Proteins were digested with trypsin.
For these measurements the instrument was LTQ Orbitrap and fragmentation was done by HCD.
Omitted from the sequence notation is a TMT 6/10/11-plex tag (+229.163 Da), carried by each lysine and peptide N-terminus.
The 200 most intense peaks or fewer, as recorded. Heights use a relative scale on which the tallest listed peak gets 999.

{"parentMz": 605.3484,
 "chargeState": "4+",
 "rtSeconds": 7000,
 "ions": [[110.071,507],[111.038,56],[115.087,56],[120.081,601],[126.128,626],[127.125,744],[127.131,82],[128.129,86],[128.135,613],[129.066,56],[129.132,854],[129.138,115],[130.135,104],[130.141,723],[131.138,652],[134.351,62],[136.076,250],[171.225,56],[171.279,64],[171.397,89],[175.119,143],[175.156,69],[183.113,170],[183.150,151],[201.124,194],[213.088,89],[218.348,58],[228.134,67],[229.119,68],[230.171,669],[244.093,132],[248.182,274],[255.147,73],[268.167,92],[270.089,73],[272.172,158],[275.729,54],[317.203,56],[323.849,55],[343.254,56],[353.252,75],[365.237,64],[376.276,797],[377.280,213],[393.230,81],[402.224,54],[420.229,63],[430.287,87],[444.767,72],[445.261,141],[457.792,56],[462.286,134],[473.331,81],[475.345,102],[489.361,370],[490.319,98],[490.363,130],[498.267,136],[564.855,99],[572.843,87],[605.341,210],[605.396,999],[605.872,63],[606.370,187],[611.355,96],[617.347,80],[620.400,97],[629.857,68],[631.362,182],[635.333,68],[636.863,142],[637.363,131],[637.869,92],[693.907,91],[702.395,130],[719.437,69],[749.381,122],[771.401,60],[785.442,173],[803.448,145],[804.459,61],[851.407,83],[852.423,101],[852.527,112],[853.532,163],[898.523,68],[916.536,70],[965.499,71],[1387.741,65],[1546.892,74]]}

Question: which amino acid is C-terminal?
It is lysine (K).

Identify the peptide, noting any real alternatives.
  SLSNATIINEEVLNAMLK: 99%

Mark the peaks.
129.132 [reporter ion]; 376.276 [y1]; 127.125 [reporter ion]; 130.141 [reporter ion]; 230.171 [whole tag]; 131.138 [reporter ion]; 126.128 [reporter ion]; 128.135 [reporter ion]; 489.361 [y2]; 377.280 [y1 iso1]; 631.362 [b4]; 785.442 [b6-H2O]; 803.448 [b6]; 702.395 [b5]; 490.363 [y2 iso1]; 129.138 [reporter ion]; 130.135 [reporter ion]; 620.400 [y3]; 430.287 [b2]; 128.129 [reporter ion]; 127.131 [reporter ion]; 916.536 [b7]; 629.857 [y9-NH3^2]; 898.523 [b7-H2O]; 317.203 [b1]